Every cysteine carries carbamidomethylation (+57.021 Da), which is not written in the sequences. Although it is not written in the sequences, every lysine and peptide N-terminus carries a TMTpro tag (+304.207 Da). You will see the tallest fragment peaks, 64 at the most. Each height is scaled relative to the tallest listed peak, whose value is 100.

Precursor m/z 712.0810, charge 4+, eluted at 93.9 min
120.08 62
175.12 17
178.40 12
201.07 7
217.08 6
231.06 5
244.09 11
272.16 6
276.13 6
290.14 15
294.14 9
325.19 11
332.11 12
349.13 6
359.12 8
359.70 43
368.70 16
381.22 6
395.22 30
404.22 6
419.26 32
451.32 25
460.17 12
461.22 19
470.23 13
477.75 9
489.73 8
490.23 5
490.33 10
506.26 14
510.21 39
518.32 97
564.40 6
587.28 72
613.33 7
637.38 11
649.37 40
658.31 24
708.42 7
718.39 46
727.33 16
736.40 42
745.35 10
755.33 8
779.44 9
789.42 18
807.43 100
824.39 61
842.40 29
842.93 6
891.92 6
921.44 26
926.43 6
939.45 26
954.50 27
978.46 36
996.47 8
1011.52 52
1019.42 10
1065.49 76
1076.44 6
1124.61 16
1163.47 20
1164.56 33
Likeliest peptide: NVMSAFGLTDDQVSGPPS[Phospho]APAEDR 99%
Formula: C111[13C]7H187N30[15N]2O45PS
Precursor mass error: -0.5 ppm
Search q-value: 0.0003
Protein match: Protein TFG (TFG, Q92734)
Location: 180-203
Order not fixed by the main ion series: T9-V13, P16-S18, A21-E22
Peak annotations: y1 (175.12) | y2 (290.14) | y4 (490.23) | y5 (587.28) | y5(2+) (294.14) | y6 (658.31) | y9 (1019.42) | y9(2+) (510.21) | y10 (1076.44) | y11 (1163.47) | b1 (419.26) | b2 (518.32) | b3 (649.37) | b4 (736.40) | b5 (807.43) | b6 (954.50) | b7 (1011.52) | b8 (1124.61) | y7-H3PO4 (727.33) | y8-H3PO4 (824.39) | y9-H3PO4 (921.44) | y9-H3PO4(2+) (461.22) | y10-H3PO4 (978.46) | y10-H3PO4(2+) (489.73) | y11-H3PO4 (1065.49) | y12-H3PO4 (1164.56) | b4-H2O (718.39) | b5-H2O (789.42) | a2 (490.33) | a5 (779.44) | TD internal (217.08) | DD internal (231.06) | DQ internal (244.09) | GLT internal (272.16) | AFG internal (276.13) | TDD internal (332.11) | DDQ internal (359.12) | TDDQ internal (460.17) | immonium F (120.08)

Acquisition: The sample derives from Homo sapiens. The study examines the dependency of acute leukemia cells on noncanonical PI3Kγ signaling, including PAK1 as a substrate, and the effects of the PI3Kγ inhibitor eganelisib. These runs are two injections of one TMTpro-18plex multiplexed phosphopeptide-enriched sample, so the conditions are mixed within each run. Recorded for this sample: extract: phosphopeptide enrichment (Fe-NTA). The digest was prepared with trypsin. The mass spectrometer used was Orbitrap Fusion Lumos, with HCD as the fragmentation method.